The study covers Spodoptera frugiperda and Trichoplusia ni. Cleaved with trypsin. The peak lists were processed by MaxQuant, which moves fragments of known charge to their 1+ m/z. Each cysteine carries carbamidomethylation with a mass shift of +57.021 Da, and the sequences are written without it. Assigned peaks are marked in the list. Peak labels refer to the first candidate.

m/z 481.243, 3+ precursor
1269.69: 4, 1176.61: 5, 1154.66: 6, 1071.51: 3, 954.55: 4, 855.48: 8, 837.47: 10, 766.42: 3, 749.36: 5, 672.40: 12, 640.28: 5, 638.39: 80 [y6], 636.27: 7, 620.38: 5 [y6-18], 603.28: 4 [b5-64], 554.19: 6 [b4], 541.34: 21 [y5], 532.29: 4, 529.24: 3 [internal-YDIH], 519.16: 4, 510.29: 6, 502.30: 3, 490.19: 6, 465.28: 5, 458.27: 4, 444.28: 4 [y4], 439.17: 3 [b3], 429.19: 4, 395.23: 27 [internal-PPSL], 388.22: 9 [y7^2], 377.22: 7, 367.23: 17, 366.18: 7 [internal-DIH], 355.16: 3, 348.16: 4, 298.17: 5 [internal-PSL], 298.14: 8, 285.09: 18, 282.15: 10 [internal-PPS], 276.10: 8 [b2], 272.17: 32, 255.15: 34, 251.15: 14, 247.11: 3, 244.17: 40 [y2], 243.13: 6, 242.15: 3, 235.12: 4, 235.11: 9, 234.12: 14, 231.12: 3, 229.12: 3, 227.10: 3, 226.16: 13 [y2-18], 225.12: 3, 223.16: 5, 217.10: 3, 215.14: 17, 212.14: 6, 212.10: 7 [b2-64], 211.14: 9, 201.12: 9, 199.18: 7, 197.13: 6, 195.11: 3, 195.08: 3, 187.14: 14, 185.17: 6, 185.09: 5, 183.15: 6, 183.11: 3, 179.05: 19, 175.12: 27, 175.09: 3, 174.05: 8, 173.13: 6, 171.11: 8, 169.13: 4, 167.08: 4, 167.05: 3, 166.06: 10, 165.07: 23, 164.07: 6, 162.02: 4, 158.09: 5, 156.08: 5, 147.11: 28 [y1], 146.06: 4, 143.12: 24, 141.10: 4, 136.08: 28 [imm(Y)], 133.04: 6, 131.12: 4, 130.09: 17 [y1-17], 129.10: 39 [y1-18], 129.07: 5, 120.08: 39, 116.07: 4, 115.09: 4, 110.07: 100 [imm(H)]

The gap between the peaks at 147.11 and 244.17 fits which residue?
The gap comes to 97.06. The residue that fits is proline (P), residue mass 97.05.

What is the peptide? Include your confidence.
M(+15.99)QYDIHPPSLPK [very strong]

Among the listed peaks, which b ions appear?
b2, b3 and b4.

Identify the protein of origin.
Mediator of RNA polymerase II transcription subunit 24 (LOC118277876, A0A2H1WYQ2, Spodoptera frugiperda), residues 679 to 690.

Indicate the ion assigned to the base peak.
You are looking at imm(H) at m/z 110.07, which corresponds to the immonium ion of histidine.

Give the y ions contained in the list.
y1, y2, y4, y5, y6 and y7.